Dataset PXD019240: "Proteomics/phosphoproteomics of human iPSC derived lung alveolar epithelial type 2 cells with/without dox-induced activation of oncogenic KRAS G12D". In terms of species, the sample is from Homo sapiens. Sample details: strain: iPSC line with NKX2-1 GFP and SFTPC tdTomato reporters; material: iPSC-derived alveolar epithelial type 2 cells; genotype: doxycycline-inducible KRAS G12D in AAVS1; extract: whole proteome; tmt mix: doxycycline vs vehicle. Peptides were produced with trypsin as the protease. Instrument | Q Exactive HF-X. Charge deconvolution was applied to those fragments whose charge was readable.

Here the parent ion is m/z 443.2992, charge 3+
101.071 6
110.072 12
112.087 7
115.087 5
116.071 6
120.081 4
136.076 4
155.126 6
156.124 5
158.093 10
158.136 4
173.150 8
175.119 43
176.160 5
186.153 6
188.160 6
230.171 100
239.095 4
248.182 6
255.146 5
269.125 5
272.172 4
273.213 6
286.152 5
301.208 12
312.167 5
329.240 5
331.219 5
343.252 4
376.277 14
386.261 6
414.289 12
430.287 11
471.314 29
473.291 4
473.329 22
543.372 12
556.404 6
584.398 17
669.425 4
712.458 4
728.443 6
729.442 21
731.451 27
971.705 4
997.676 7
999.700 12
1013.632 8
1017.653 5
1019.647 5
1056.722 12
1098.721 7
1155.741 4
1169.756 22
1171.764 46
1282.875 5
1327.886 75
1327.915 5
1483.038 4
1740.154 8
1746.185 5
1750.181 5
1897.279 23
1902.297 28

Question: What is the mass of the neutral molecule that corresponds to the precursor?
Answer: 1326.876 Da. Working: subtract the proton mass 1.00728 from the m/z, then multiply by 3.

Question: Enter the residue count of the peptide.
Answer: Length: 8 residues.

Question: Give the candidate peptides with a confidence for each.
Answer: [TMT6plex]-TVIVK[TMT6plex]GPR (0.99)

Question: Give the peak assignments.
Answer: 112.087 -> imm R-17 | 158.093 -> y1-17 | 175.119 -> y1 | 230.171 -> tag ion | 255.146 -> y2-17 | 272.172 -> y2 | 312.167 -> y3-17 | 331.219 -> b1 | 430.287 -> b2 | 543.372 -> b3 | 669.425 -> y4-17 | 971.705 -> a5 | 997.676 -> y7 | 999.700 -> b5 | 1056.722 -> b6 | 1327.886 -> prec

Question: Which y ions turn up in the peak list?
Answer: y1, y2 and y7.